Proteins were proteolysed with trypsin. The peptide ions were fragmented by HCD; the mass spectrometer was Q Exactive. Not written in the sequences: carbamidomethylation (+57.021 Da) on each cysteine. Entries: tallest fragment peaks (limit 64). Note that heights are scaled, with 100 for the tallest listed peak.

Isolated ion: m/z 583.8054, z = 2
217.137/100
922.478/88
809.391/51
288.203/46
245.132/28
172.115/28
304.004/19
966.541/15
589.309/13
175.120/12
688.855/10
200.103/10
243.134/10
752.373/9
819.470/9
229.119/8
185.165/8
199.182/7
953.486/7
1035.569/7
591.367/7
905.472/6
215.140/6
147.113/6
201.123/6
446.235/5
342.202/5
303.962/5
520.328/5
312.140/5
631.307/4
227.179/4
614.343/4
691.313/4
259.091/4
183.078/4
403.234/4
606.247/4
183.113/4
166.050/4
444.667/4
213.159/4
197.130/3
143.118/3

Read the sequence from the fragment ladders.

Taking the precursor at m/z 583.8054 with its charge of 2+, we get a neutral mass of 1165.596 Da.

y-ion ladder, read starting at the C-terminus, from H2O plus a proton (19.018):
y1 175.120: +156.102 = R
y2 288.203: +113.083 = L/I
y3 403.234: +115.031 = D
y4 589.309: +186.075 = W
y5 752.373: +163.064 = Y
y6 809.391: +57.018 = G
y7 922.478: +113.087 = L/I
y8 1035.569: +113.091 = L/I
Last y ion to whole peptide (MH+): 131.03 = M

With a calculated mass of 1165.595 Da, MILGYWDIR is the matched peptide. The masses do not tell L from I, so that choice is not read from the ladders.

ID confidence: 0.99
Peak identities:
* 175.12 = y1
* 201.12 = int. DI-CO
* 217.14 = a2
* 229.12 = int. DI
* 245.13 = b2
* 288.20 = y2
* 403.23 = y3
* 589.31 = y4
* 752.37 = y5
* 809.39 = y6
* 922.48 = y7
* 1035.57 = y8